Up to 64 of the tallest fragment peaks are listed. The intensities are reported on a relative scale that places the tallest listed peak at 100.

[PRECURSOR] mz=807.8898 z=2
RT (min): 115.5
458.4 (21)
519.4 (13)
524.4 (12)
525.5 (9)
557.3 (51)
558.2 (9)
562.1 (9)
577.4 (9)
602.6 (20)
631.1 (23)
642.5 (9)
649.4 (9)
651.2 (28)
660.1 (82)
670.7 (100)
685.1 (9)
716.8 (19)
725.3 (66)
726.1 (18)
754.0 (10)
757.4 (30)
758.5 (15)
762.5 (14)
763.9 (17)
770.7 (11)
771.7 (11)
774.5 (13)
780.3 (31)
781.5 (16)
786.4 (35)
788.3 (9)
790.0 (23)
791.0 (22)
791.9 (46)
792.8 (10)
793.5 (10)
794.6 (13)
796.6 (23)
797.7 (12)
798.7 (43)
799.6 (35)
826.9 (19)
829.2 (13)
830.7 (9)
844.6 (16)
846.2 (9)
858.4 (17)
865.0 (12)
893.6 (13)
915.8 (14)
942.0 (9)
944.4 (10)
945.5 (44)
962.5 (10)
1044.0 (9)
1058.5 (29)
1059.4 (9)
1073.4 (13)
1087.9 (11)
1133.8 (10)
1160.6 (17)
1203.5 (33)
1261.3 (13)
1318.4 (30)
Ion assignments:
m/z 858.4: y_7
m/z 945.5: y_8
m/z 1058.5: y_9
m/z 458.4: b_2
m/z 557.3: b_3
m/z 670.7: b_4
m/z 757.4: b_5
m/z 844.6: b_6
m/z 1203.5: b_9
m/z 642.5: a_4
m/z 798.7: prec-H2O 2+
m/z 558.2: b_3 M+1
m/z 758.5: b_5 M+1
m/z 1059.4: y_9 M+1
Matches: {"(+229.16)-EVVLSSNNMDMF": 0.99}
Modifications: a TMT 6/10/11-plex tag on the N-terminus; Error: +1.1 ppm; Share of listed intensity explained: 32%; Neutral mass: 1613.765 Da; Residues the ladder does not order: E1-V2, N7-M9, D10-F12

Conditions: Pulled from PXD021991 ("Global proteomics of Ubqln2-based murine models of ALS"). Species in the dataset: Homo sapiens and Mus musculus. Experimental condition: material: hippocampus; tmt channels: Ubqln2 knockout and wild type littermates mixed; method: TMT10-plex SPS-MS3, Orbitrap Fusion; fraction: 2. Protease used: trypsin. Peptides were fragmented with CID. Fragment m/z values are accurate only to about 0.5.